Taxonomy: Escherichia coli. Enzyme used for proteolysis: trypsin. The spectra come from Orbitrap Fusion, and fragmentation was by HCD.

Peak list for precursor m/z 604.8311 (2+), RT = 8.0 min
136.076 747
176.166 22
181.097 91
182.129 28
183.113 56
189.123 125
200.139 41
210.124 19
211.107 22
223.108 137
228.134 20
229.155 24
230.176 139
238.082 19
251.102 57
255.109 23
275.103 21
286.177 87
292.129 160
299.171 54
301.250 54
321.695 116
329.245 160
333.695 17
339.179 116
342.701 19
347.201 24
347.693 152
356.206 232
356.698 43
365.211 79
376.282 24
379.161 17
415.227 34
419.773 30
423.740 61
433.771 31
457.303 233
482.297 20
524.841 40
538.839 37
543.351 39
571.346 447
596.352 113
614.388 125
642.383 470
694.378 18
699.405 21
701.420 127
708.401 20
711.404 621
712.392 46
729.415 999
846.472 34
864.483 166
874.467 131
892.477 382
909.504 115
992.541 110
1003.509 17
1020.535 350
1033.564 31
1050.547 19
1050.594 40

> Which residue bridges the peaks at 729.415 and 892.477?
Peak-to-peak difference 163.062; matches tyrosine (Y), residue mass 163.063.

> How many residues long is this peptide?
Residue count: 9.

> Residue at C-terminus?
Alanine (A)

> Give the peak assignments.
m/z 729.415: b5
m/z 136.076: immonium Y
m/z 711.404: b5-H2O
m/z 642.383: b4
m/z 571.346: b3
m/z 892.477: b6
m/z 1020.535: b7
m/z 457.303: b2
m/z 864.483: a6
m/z 292.129: int(YQ)
m/z 329.245: b1
m/z 223.108: int(SY-CO)
m/z 874.467: b6-H2O
m/z 701.420: a5
m/z 189.123: y2
m/z 614.388: a4
m/z 992.541: a7
m/z 251.102: int(SY)
m/z 299.171: y3-H2O
m/z 301.250: a1
m/z 712.392: b5-NH3
m/z 200.139: int(QV-CO)
m/z 543.351: a3
m/z 228.134: int(QV)
m/z 379.161: int(SYQ)
m/z 1003.509: b7-NH3

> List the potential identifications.
(tmt)-VQNASYQVA (prob. 99%)

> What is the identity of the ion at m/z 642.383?
mz=642.383; ion=b4; description=the first 4 residues (VQNA), charge 1+

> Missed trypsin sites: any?
There are none.

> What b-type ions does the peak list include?
b1, b2, b3, b4, b5, b6 and b7.